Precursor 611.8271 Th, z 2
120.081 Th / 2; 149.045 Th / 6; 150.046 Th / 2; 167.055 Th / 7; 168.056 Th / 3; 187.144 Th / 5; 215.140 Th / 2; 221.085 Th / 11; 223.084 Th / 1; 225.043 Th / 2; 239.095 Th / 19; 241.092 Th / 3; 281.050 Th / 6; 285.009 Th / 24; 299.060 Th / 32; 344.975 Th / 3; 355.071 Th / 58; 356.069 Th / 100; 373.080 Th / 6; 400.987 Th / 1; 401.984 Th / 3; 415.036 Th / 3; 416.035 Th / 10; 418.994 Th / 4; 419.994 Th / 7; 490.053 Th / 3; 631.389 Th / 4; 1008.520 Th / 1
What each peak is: 631.39 = y5; 1008.52 = y8; 215.14 = b2; 187.14 = a2; 120.08 = immonium F
Peptide call: TLFDDPLFVR
Confidence in the match: tentative, 60%
Lower-ranked matches: none found
Precursor neutral mass: 1221.640 Da

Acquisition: Peptides were produced with trypsin as the protease. Run on Orbitrap Fusion. The software merged each recognised isotope cluster into one peak at charge 1.